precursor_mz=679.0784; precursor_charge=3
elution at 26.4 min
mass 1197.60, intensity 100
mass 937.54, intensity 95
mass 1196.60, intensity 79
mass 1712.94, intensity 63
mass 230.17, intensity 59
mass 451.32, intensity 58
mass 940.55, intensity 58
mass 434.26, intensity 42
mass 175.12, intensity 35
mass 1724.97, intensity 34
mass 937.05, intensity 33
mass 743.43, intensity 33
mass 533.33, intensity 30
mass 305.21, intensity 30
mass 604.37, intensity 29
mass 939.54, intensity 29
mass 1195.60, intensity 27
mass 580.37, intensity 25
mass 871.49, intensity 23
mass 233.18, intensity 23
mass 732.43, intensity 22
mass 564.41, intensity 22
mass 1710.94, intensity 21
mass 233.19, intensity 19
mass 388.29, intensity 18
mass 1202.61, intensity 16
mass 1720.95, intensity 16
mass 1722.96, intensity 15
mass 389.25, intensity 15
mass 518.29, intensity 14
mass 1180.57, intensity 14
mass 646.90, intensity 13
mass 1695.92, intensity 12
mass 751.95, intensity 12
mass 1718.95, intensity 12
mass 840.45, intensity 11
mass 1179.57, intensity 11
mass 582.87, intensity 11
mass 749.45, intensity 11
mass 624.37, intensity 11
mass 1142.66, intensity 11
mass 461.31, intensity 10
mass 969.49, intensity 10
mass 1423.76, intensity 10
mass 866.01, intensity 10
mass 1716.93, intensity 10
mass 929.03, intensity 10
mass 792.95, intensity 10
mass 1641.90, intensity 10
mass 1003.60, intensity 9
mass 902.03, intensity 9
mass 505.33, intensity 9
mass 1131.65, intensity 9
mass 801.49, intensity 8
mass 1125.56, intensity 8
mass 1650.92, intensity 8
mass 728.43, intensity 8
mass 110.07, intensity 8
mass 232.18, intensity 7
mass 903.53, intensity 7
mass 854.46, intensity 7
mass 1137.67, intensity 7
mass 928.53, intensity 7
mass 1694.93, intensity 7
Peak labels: y1 (451.32); b1 (434.26); y3 (743.43); b2 (533.33); tag ion (305.21); b3 (604.37); y2 (580.37); y4 (871.49); b4 (732.43); b6²⁺ (646.90); y7²⁺ (751.95); b5²⁺ (582.87); b8²⁺ (792.95); a2 (505.33); y8²⁺ (801.49); b7²⁺ (728.43); y4-NH3 (854.46)
Candidate peptides:
1) [TMTpro]-EVAQK[TMTpro]QYEK[TMTpro] [90%]
Modified residues: a TMTpro tag on the N-terminus, a TMTpro tag on K5 and a TMTpro tag on K9
Monoisotopic mass: 2034.1931 Da
Precursor error: +9.9 ppm
Explained intensity: 26%
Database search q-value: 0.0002
Source protein: Inter-alpha-trypsin inhibitor heavy chain H3 (Itih3, Q61704)
Residues: 109-117

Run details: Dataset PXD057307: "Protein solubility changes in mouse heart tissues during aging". organism=Mus musculus. Sample conditions: material: heart tissue; fraction: 40. Digestion protease: trypsin. Instrument = Q Exactive HF; fragmentation = HCD.